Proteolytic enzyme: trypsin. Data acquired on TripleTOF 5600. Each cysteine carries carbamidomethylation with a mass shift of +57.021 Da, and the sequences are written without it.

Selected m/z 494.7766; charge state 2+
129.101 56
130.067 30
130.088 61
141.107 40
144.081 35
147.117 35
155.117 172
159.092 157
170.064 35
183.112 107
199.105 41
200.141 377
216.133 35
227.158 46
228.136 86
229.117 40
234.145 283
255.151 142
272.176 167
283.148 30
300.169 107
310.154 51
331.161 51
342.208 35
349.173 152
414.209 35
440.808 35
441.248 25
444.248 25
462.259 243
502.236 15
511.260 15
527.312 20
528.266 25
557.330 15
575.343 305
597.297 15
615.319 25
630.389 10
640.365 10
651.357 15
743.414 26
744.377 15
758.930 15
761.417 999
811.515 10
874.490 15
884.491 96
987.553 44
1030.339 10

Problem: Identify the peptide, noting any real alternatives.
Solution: {"QVWLLDSK": "99%"}

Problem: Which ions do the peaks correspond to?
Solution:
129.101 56 y1-H2O
130.067 30 unknown
130.088 61 y1-NH3
141.107 40 unknown
144.081 35 unknown
147.117 35 unknown
155.117 172 unknown
159.092 157 W immonium
170.064 35 unknown
183.112 107 unknown
199.105 41 unknown
200.141 377 a2
216.133 35 y2-H2O
227.158 46 unknown
228.136 86 b2
229.117 40 internal LD
234.145 283 y2
255.151 142 unknown
272.176 167 internal WL-CO
283.148 30 unknown
300.169 107 internal WL
310.154 51 unknown
331.161 51 y3-H2O
342.208 35 unknown
349.173 152 y3
414.209 35 b3
440.808 35 unknown
441.248 25 unknown
444.248 25 y4-H2O
462.259 243 y4
502.236 15 unknown
511.260 15 unknown
527.312 20 unknown
528.266 25 unknown
557.330 15 y5-H2O
575.343 305 y5
597.297 15 unknown
615.319 25 unknown
630.389 10 unknown
640.365 10 unknown
651.357 15 unknown
743.414 26 y6-H2O
744.377 15 unknown
758.930 15 unknown
761.417 999 y6
811.515 10 unknown
874.490 15 unknown
884.491 96 unknown
987.553 44 unknown
1030.339 10 unknown

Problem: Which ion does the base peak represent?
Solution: m/z 761.417: y6, the last 6 residues (WLLDSK), charge 1+.